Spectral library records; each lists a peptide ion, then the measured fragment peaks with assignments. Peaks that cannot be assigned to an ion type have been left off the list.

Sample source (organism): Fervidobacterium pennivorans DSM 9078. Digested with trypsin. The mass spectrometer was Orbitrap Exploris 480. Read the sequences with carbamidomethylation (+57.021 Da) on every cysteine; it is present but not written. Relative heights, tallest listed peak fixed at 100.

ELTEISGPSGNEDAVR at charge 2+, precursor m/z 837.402
1088.4967 100 = y11
1001.4645 53 = y10
944.4437 37 = y9
231.0974 22 = int(TE)
1201.5828 22 = y12
326.1708 18 = b3-H2O
455.2139 18 = b4-H2O
473.2243 18 = b4
215.1391 17 = a2
243.1340 15 = b2
344.1812 14 = b3
345.2259 12 = y3
175.1189 10 = y1
1330.6229 8 = y13
760.3560 7 = y7
225.1237 7 = b2-H2O
213.0869 6 = int(TE-H2O)
1431.6731 5 = y14
1070.4874 4 = y11-H2O
460.2471 4 = y4
203.1030 4 = int(TE-CO)
847.3898 4 = y8
558.3125 3 = a5
984.4476 3 = y10-NH3
274.1886 3 = y2
983.4561 3 = y10-H2O
472.7247 2 = y9++
586.3084 2 = b5
445.2299 2 = a4
568.3036 2 = b5-H2O
589.2959 2 = y5
501.2362 2 = y10++
201.1232 2 = int(IS)
187.0716 2 = int(DA)
655.3245 2 = b6-H2O
926.4284 2 = y9-H2O
544.7568 2 = y11++
927.4194 2 = y9-NH3
431.2117 2 = int(TEIS)
330.1660 1 = int(EIS)
316.1891 1 = a3
686.3090 1 = y6-NH3
312.1563 1 = int(EIS-H2O)
829.3757 1 = y8-H2O
Assignment confidence: 99%

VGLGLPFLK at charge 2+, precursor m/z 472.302
504.3182 100 = y4
844.5283 62 = y8
674.4235 53 = y6
120.0807 51 = imm. F
129.1021 39 = a2
358.2124 26 = int(LPF)
157.0969 24 = b2
260.1968 23 = y2
147.1129 16 = y1
787.5058 15 = y7
228.1347 13 = int(GLG)
487.2945 13 = y4-NH3
415.2350 10 = int(GLPF)
130.0862 8 = y1-NH3
617.4041 7 = y5
268.1662 6 = int(GLP)
407.2660 6 = y3
486.3098 4 = y4-H2O
242.1857 4 = a3
327.2043 3 = b4
299.2079 3 = a4
Assignment confidence: 99%

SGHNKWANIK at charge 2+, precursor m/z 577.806
147.1127 100 = y1
129.1021 96 = y1-H2O
282.1192 71 = b3
873.4923 67 = y7
505.7797 60 = y8++
130.0861 52 = y1-NH3
895.4164 44 = b8
631.3557 42 = y5
264.1088 37 = b3-H2O
759.4518 36 = y6
396.1626 36 = b4
260.1969 33 = y2
569.2951 32 = prec-NH3++
439.6988 30 = b8-NH3++
445.2765 29 = y4
252.1089 25 = int(HN)
781.3719 23 = b7
374.2390 23 = y3
524.2541 21 = b5
1008.4981 20 = b9
710.3389 19 = b6
692.3214 18 = b6-H2O
448.2117 17 = b8++
878.3894 15 = b8-NH3
534.2939 14 = y9++
856.4681 14 = y7-NH3
497.2691 13 = y8-NH3++
368.1688 13 = a4
159.0914 13 = imm. W
200.1399 12 = int(NI-CO)
568.8018 11 = prec-H2O++
186.0874 10 = int(AN)
372.1672 10 = int(WAN)
504.7551 10 = b9++
357.2121 9 = y3-NH3
991.4688 9 = b9-NH3
496.2446 8 = b9-NH3++
254.1243 7 = a3
500.2617 7 = int(NKWA)
195.0874 7 = int(GH)
507.2312 7 = b5-NH3
242.1857 6 = y2-H2O
145.0606 6 = b2
391.1890 6 = b7++
380.2035 6 = int(HNK)
228.1346 6 = int(NI)
485.2471 5 = int(WANI)
Assignment confidence: 99%

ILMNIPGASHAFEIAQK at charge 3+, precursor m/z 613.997
199.1802 100 = a2
120.0807 92 = imm. F
628.3241 79 = y12++
227.1751 63 = b2
129.1020 59 = y1-H2O
1255.6377 51 = y12
147.1126 28 = y1
806.4419 12 = y7
346.2118 12 = y3
130.0857 12 = y1-NH3
944.4980 11 = y8 M+1
943.4911 11 = y8
735.3958 10 = y6
472.2537 9 = b4
1158.5918 8 = y11
Assignment confidence: 99%